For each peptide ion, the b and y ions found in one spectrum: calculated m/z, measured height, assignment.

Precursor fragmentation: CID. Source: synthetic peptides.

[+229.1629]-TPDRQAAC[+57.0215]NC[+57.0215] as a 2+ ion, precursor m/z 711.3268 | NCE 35
293.091 ... 8.1 y2
331.218 ... 24.4 b1
414.232 ... 3.5 b5 2+
428.271 ... 2.3 b2
440.182 ... 2.3 y7 2+
449.751 ... 10.5 b6 2+
453.122 ... 18.6 y3
485.269 ... 15.1 b7 2+
524.159 ... 8.1 y4
543.298 ... 96.5 b3
546.221 ... 14.0 y9 2+
565.285 ... 18.6 b8 2+
595.196 ... 9.3 y5
622.306 ... 79.1 b9 2+
699.399 ... 30.2 b4
827.457 ... 4.7 b5
879.356 ... 100.0 y7
898.494 ... 16.3 b6
969.531 ... 15.1 b7
994.383 ... 3.5 y8
1091.436 ... 95.4 y9
1129.562 ... 1.2 b8
1243.605 ... 4.7 b9

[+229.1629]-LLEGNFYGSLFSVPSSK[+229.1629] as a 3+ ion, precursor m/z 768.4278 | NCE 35
324.200 ... 2.4 y4 2+
376.276 ... 7.3 y1
463.308 ... 2.4 y2
550.340 ... 1.2 y3
585.381 ... 1.2 b3
590.842 ... 3.7 y9 2+
619.353 ... 1.2 y10 2+
642.402 ... 1.2 b4
647.393 ... 100.0 y4
700.885 ... 3.7 y11 2+
746.461 ... 11.0 y5
756.445 ... 3.7 b5
833.493 ... 4.9 y6
903.514 ... 3.7 b6
980.561 ... 3.7 y7
1066.577 ... 3.7 b7
1210.631 ... 3.7 b9
1323.715 ... 2.4 b10

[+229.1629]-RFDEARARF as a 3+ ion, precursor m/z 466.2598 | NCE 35
310.685 ... 100.0 y5 2+
324.687 ... 37.5 b3 2+
375.206 ... 62.5 y6 2+
386.271 ... 3.6 b1
389.208 ... 3.6 b4 2+
393.224 ... 3.6 y3
424.727 ... 3.6 b5 2+
432.720 ... 1.8 y7 2+
538.296 ... 1.8 b7 2+
620.363 ... 5.4 y5
648.367 ... 37.5 b3
749.405 ... 3.6 y6
777.409 ... 19.6 b4

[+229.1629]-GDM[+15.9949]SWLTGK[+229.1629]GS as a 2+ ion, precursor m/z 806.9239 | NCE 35
287.192 ... 4.6 b1
402.219 ... 100.0 b2
489.285 ... 29.2 y7 2+
520.329 ... 7.7 y3
532.801 ... 1.5 y8 2+
549.254 ... 6.2 b3
577.351 ... 53.9 y4
606.318 ... 12.3 y9 2+
636.286 ... 7.7 b4
663.832 ... 3.1 y10 2+
678.398 ... 58.4 y5
725.892 ... 67.7 b9 2+
754.403 ... 41.5 b10 2+
791.482 ... 53.9 y6
822.365 ... 23.1 b5
935.449 ... 23.1 b6
977.562 ... 29.2 y7
1036.497 ... 12.3 b7
1064.594 ... 21.5 y8
1093.519 ... 4.6 b8
1211.629 ... 29.2 y9
1326.656 ... 7.7 y10

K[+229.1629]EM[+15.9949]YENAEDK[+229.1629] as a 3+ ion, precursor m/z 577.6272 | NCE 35
376.276 ... 12.0 y1
399.207 ... 2.0 b4 2+
403.216 ... 5.0 y5 2+
463.728 ... 13.0 b5 2+
467.738 ... 2.0 y6 2+
487.308 ... 2.0 b2
491.303 ... 27.0 y2
520.750 ... 13.0 b6 2+
549.269 ... 5.0 y7 2+
556.268 ... 100.0 b7 2+
620.345 ... 47.0 y3
622.787 ... 4.0 y8 2+
634.343 ... 4.0 b3
678.303 ... 14.0 b9 2+
687.308 ... 1.0 y9 2+
691.382 ... 7.0 y4
797.406 ... 2.0 b4
805.425 ... 5.0 y5
926.449 ... 3.0 b5

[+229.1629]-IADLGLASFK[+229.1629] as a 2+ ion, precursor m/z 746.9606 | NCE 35
343.254 ... 27.0 b1
376.276 ... 39.0 y1
414.291 ... 14.0 b2
523.344 ... 21.0 y2
529.318 ... 100.0 b3
540.319 ... 2.0 y8 2+
610.376 ... 38.0 y3
642.402 ... 29.0 b4
681.413 ... 36.0 y4
699.424 ... 31.0 b5
794.497 ... 13.0 y5
812.508 ... 26.0 b6
851.519 ... 48.0 y6
883.545 ... 26.0 b7
964.603 ... 97.0 y7
970.577 ... 9.0 b8
1079.630 ... 15.0 y8
1117.646 ... 18.0 b9
1150.667 ... 36.0 y9

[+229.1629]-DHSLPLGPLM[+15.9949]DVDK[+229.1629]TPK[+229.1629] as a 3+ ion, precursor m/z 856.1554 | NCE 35
345.197 ... 18.0 b1
376.276 ... 13.0 y1
466.321 ... 100.0 y4 2+
473.328 ... 39.0 y2
475.269 ... 3.0 b7 2+
482.256 ... 10.0 b2
523.795 ... 9.0 b8 2+
569.288 ... 16.0 b3
573.368 ... 80.0 y6 2+
574.376 ... 11.0 y3
580.337 ... 3.0 b9 2+
630.882 ... 6.0 y7 2+
653.855 ... 1.0 b10 2+
682.372 ... 65.0 b4
704.400 ... 6.0 y8 2+
711.368 ... 7.0 b11 2+
760.903 ... 4.0 b12 2+
779.425 ... 4.0 b5
809.468 ... 14.0 y10 2+
818.416 ... 12.0 b13 2+
837.979 ... 28.0 y11 2+
892.509 ... 10.0 b6
894.521 ... 5.0 y12 2+
931.634 ... 14.0 y4
943.047 ... 46.0 y13 2+
949.530 ... 10.0 b7
997.045 ... 12.0 b14 2+
999.589 ... 10.0 y14 2+
1043.105 ... 11.0 y15 2+
1046.661 ... 9.0 y5
1047.569 ... 15.0 b15 2+
1096.095 ... 4.0 b16 2+
1111.635 ... 31.0 y16 2+
1145.729 ... 5.0 y6
1159.667 ... 4.0 b9
1260.756 ... 5.0 y7
1306.703 ... 2.0 b10
1421.730 ... 11.0 b11
1520.798 ... 2.0 b12
1617.929 ... 2.0 y10
1635.825 ... 15.0 b13

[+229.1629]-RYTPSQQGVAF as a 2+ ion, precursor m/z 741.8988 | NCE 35
237.123 ... 2.0 y2
386.271 ... 2.0 b1
481.766 ... 3.0 b6 2+
521.272 ... 2.0 y5
545.796 ... 16.0 b7 2+
549.335 ... 2.0 b2
574.307 ... 83.0 b8 2+
623.841 ... 100.0 b9 2+
649.330 ... 2.0 y6
650.382 ... 16.0 b3
659.359 ... 70.0 b10 2+
833.415 ... 7.0 y8
834.467 ... 5.0 b5
934.463 ... 3.0 y9
962.526 ... 9.0 b6
1090.584 ... 5.0 b7
1147.606 ... 7.0 b8
1246.674 ... 5.0 b9
1317.711 ... 1.0 b10

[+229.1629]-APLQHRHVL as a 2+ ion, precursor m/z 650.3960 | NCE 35
301.207 ... 33.3 b1
368.229 ... 6.1 y3
466.785 ... 21.2 b6 2+
500.296 ... 15.1 y8 2+
511.344 ... 9.1 b3
524.330 ... 6.1 y4
535.314 ... 21.2 b7 2+
584.849 ... 100.0 b8 2+
639.403 ... 18.2 b4
661.389 ... 6.1 y5
776.462 ... 6.1 b5
789.448 ... 3.0 y6
932.563 ... 9.1 b6
999.585 ... 72.7 y8

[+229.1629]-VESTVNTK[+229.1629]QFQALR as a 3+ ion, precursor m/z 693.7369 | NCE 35
288.203 ... 2.7 y2
329.239 ... 10.8 b1
359.240 ... 5.4 y3
458.281 ... 20.3 b2
487.299 ... 6.8 y4
545.313 ... 8.1 b3
560.345 ... 9.5 y7 2+
610.869 ... 10.8 y8 2+
634.367 ... 10.8 y5
646.361 ... 21.6 b4
659.393 ... 40.6 b8 2+
667.891 ... 54.1 y9 2+
717.425 ... 10.8 y10 2+
723.422 ... 17.6 b9 2+
745.429 ... 13.5 b5
762.426 ... 12.2 y6
767.949 ... 10.8 y11 2+
796.956 ... 28.4 b10 2+
811.465 ... 40.6 y12 2+
859.472 ... 8.1 b6
860.985 ... 37.8 b11 2+
875.986 ... 60.8 y13 2+
896.504 ... 55.4 b12 2+
953.046 ... 100.0 b13 2+
1119.684 ... 2.7 y7
1220.731 ... 1.4 y8
1334.774 ... 2.7 y9
1750.965 ... 1.4 y13

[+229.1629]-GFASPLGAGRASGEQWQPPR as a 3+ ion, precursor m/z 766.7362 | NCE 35
272.172 ... 1.3 y2
287.192 ... 5.3 b1
369.224 ... 21.1 y3
406.214 ... 7.9 y6 2+
434.260 ... 11.8 b2
497.283 ... 5.3 y4
505.297 ... 14.5 b3
572.327 ... 21.1 b10 2+
592.329 ... 31.6 b4
607.846 ... 2.6 b11 2+
651.362 ... 5.3 b12 2+
656.331 ... 2.6 y11 2+
679.873 ... 5.3 b13 2+
683.362 ... 9.2 y5
684.842 ... 5.3 y12 2+
689.382 ... 2.6 b5
720.361 ... 3.9 y13 2+
744.394 ... 60.5 b14 2+
748.871 ... 3.9 y14 2+
802.466 ... 14.5 b6
805.413 ... 2.6 y15 2+
808.423 ... 39.5 b15 2+
811.421 ... 29.0 y6
853.940 ... 27.6 y16 2+
859.488 ... 10.5 b7
897.456 ... 21.1 y17 2+
901.463 ... 30.3 b16 2+
930.525 ... 10.5 b8
932.974 ... 27.6 y18 2+
940.464 ... 3.9 y7
965.492 ... 100.0 b17 2+
987.546 ... 3.9 b9
997.485 ... 11.8 y8
1006.508 ... 18.4 y19 2+
1014.018 ... 1.3 b18 2+
1062.545 ... 18.4 b19 2+
1084.517 ... 14.5 y9
1155.554 ... 22.4 y10
1496.735 ... 1.3 y14

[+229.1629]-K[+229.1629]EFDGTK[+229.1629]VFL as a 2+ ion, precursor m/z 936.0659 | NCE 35
578.334 ... 2.0 y8 2+
587.428 ... 12.0 b1
642.855 ... 6.0 y9 2+
716.471 ... 13.0 b2
735.497 ... 6.0 y4
747.450 ... 52.0 b7 2+
796.984 ... 66.0 b8 2+
836.544 ... 5.0 y5
863.539 ... 4.0 b3
870.519 ... 50.0 b9 2+
893.566 ... 86.0 y6
978.566 ... 100.0 b4
1008.593 ... 4.0 y7
1035.588 ... 1.0 b5
1136.635 ... 3.0 b6
1155.661 ... 9.0 y8
1284.704 ... 7.0 y9

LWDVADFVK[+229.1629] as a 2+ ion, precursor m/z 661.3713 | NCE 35
300.171 ... 9.0 b2
376.276 ... 100.0 y1
404.742 ... 2.0 y5 2+
415.198 ... 22.0 b3
475.344 ... 62.0 y2
511.790 ... 5.0 y7 2+
514.266 ... 16.0 b4
585.303 ... 18.0 b5
604.829 ... 8.0 y8 2+
622.413 ... 32.0 y3
700.330 ... 18.0 b6
737.440 ... 49.0 y4
808.477 ... 47.0 y5
847.398 ... 33.0 b7
907.545 ... 12.0 y6
946.467 ... 52.0 b8
1022.572 ... 23.0 y7